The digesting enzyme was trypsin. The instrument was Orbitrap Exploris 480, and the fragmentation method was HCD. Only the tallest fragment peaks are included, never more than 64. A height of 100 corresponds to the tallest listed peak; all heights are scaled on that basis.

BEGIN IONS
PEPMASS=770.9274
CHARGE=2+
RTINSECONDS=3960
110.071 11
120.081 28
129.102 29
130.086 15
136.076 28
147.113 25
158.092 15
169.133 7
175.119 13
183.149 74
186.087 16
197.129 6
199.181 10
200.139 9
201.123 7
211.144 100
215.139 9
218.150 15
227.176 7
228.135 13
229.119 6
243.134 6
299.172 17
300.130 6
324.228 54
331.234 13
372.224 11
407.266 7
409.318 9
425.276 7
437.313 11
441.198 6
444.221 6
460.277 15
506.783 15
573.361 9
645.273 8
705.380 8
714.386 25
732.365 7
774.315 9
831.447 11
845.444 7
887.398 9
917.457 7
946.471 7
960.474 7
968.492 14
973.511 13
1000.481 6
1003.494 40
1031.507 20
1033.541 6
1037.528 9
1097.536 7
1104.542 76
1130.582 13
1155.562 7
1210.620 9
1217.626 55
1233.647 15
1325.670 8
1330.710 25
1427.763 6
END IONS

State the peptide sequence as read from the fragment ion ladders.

Converting the precursor at m/z 770.9274 (2+) to neutral mass gives 1539.840 Da.

y ions in order from the C-terminus, measured from water plus a proton (19.018):
y1 147.113: +128.095 = K
y2 218.150: +71.037 = A
y3 331.234: +113.084 = L/I
y4 460.277: +129.043 = E
y5 573.361: +113.084 = L/I
y7 831.447: +258.086 = a gap consistent with E + E
y8 946.471: +115.024 = D
y9 1003.494: +57.023 = G
y10 1104.542: +101.048 = T
y11 1217.626: +113.084 = L/I
y12 1330.710: +113.084 = L/I
y13 1427.763: +97.053 = P
Last y ion to MH+: 113.08 = L/I

The b ladder begins at 1.007 (a proton) and is read from the N-terminus:
b2 211.144: +210.137 = a gap that could be L/I + P
b3 324.228: +113.084 = L/I
b4 437.313: +113.085 = L/I
b? 968.492: +531.179 = a gap, not read here
b? 1210.620: +242.128 = a gap that could be E + L/I, or K + N
Taking water and the last b ion from MH+ leaves 312.22 = a gap consistent with R + R

Partial sequence: LPLLTGD<gap 258.086>LELAK. I and L are not distinguished.

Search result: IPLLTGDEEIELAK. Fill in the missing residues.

- EE: calculated 258.085, observed 258.086
Whole peptide: calculated 1539.840 Da, measured 1539.840.

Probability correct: 0.99
Fragment assignments:
| m/z | ion |
|---|---|
| 129.102 | y1-H2O |
| 130.086 | y1-NH3 |
| 147.113 | y1 |
| 183.149 | a2 |
| 197.129 | int LT-H2O |
| 199.181 | int LL-CO |
| 200.139 | y2-H2O |
| 201.123 | y2-NH3 |
| 211.144 | b2 |
| 215.139 | int LT |
| 218.150 | y2 |
| 227.176 | int LL |
| 243.134 | int EI |
| 324.228 | b3 |
| 331.234 | y3 |
| 409.318 | a4 |
| 425.276 | int PLLT |
| 437.313 | b4 |
| 460.277 | y4 |
| 573.361 | y5 |
| 705.380 | y13-H2O 2+ |
| 714.386 | y13 2+ |
| 831.447 | y7 |
| 946.471 | y8 |
| 968.492 | b9 |
| 1003.494 | y9 |
| 1104.542 | y10 |
| 1210.620 | b11 |
| 1217.626 | y11 |
| 1330.710 | y12 |
| 1427.763 | y13 |